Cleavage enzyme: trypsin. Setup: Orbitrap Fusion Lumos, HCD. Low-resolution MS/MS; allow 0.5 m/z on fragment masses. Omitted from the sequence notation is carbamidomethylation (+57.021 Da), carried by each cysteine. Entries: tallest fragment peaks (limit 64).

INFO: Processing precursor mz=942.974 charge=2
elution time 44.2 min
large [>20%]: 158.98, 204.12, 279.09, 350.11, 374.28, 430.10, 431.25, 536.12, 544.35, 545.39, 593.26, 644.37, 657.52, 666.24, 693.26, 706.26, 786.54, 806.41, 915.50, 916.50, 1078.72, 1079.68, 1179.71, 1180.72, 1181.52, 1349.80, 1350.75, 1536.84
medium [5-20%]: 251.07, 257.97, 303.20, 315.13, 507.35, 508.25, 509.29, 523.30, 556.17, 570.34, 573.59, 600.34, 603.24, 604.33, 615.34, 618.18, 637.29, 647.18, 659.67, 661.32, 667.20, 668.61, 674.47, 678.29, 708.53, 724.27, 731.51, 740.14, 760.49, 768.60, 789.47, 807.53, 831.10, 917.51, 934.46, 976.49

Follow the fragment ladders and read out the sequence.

From precursor m/z 942.974 and charge 2+, the neutral mass comes to 1883.933 Da.

Starting from water plus a proton (19.018), the y series reads from the C-terminus:
y2 204.12: +185.10 = maybe A + N, or G + K/Q; order not shown
y3 303.20: +99.08 = V
y4 374.28: +71.08 = A
y5 431.25: +56.97 = G
y6 544.35: +113.10 = L/I
y7 657.52: +113.17 = L/I
y8 786.54: +129.02 = E
y9 915.50: +128.96 = E
y10 1078.72: +163.22 = Y
y11 1179.71: +100.99 = T
y13 1349.80: +170.09 = maybe A + V, or G + L/I; order not shown
Remaining mass between the last y ion and MH+: 535.14 = an unread stretch

b series (read from the N-terminus; start 1.007, a proton):
b2 279.09: +278.08 = maybe D + Y, or F + M, or M + M(+15.99); order not shown
b3 350.11: +71.02 = A
b4 536.12: +186.01 = W
b5 593.26: +57.14 = G
b6 706.26: +113.00 = L/I

Result: [278.08]AWGLTYEELLGAV[185.10], incomplete where a mass is shown. L is written for L/I.

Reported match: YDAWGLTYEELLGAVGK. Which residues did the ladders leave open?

- YD: calculated 278.090, observed 278.08
- GK: calculated 185.116, observed 185.10
The peptide's calculated mass is 1883.931 Da.

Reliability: firm, 99%
Ion assignments:
1179.71 y11
279.09 b2
1349.80 y13
431.25 y5
1350.75 y13 M+1
350.11 b3
1078.72 y10
1180.72 y11 M+1
158.98 W immonium
1079.68 y10 M+1
544.35 y6
204.12 y2
786.54 y8
657.52 y7
593.26 b5
915.50 y9
706.26 b6
536.12 b4
374.28 y4
508.25 a4
789.47 b7-H2O
303.20 y3
251.07 a2
768.60 y14^2
678.29 a6